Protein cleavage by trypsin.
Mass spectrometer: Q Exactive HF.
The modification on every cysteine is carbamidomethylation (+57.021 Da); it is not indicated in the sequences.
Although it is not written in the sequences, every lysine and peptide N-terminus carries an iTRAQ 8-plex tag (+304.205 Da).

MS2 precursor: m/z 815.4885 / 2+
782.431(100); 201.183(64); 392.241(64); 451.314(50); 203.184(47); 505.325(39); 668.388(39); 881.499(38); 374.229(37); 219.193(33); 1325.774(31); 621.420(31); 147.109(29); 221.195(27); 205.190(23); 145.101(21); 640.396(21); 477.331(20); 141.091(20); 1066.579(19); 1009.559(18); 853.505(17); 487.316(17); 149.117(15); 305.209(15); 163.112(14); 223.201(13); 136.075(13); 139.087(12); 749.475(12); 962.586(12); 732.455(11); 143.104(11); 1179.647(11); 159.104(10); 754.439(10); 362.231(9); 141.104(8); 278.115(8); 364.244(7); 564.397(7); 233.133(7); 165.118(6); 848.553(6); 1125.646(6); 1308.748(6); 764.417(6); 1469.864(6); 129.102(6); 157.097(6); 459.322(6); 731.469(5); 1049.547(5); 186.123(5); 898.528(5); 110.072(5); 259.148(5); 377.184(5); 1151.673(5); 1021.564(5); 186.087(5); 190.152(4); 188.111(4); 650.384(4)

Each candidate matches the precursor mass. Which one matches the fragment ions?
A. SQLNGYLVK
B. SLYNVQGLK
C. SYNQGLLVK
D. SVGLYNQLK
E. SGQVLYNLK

The answer is B.

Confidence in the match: near certain
Annotated peaks:
m/z 451.314: y1
m/z 564.397: y2
m/z 621.420: y3
m/z 749.475: y4
m/z 848.553: y5
m/z 962.586: y6
m/z 1125.646: y7
m/z 392.241: b1
m/z 505.325: b2
m/z 668.388: b3
m/z 782.431: b4
m/z 881.499: b5
m/z 1009.559: b6
m/z 1066.579: b7
m/z 1179.647: b8
m/z 731.469: y4-H2O
m/z 732.455: y4-NH3
m/z 487.316: b2-H2O
m/z 650.384: b3-H2O
m/z 764.417: b4-H2O
m/z 1049.547: b7-NH3
m/z 364.244: a1
m/z 477.331: a2
m/z 640.396: a3
m/z 754.439: a4
m/z 853.505: a5
m/z 186.087: int QG
m/z 136.075: imm(Y)
m/z 305.209: tag ion